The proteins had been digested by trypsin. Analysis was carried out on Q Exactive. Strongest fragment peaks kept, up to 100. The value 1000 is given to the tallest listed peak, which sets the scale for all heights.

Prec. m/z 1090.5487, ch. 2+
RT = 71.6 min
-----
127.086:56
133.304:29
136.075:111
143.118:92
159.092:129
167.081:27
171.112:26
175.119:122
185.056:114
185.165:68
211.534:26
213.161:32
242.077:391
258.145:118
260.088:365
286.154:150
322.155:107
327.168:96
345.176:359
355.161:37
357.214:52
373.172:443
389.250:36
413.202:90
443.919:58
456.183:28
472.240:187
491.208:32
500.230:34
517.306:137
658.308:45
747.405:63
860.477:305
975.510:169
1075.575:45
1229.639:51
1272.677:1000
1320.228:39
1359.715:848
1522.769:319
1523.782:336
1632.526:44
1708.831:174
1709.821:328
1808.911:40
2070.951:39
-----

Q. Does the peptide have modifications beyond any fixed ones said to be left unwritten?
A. Negative.

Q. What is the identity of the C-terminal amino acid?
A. R, that is, arginine.

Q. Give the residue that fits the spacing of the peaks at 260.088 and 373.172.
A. Gap of 113.084 observed, consistent with residue mass 113.084 for leucine or isoleucine (L/I).

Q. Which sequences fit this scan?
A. DSGIVWYSPTVDITEQTIR (almost certain)

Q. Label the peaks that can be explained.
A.
- immonium Y, 136.075
- internal GI-CO, 143.118
- immonium W, 159.092
- internal GI, 171.112
- y1, 175.119
- b2-H2O, 185.056
- internal IV-CO, 185.165
- internal IV, 213.161
- b3-H2O, 242.077
- internal SGI, 258.145
- b3, 260.088
- internal VW, 286.154
- a4, 345.176
- b4-H2O, 355.161
- internal SGIV, 357.214
- b4, 373.172
- y3, 389.250
- internal PTVD, 413.202
- b5, 472.240
- y4, 517.306
- b6, 658.308
- y6, 747.405
- y7, 860.477
- y8, 975.510
- y11, 1272.677
- y12, 1359.715
- y13, 1522.769
- y13 M+1, 1523.782
- y14, 1708.831
- y14 M+1, 1709.821

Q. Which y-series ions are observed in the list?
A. y1, y3, y4, y6, y7, y8, y11, y12, y13 and y14.

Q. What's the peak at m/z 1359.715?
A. The ion at m/z 1359.715 is y12, corresponding to the last 12 residues (SPTVDITEQTIR), charge 1+.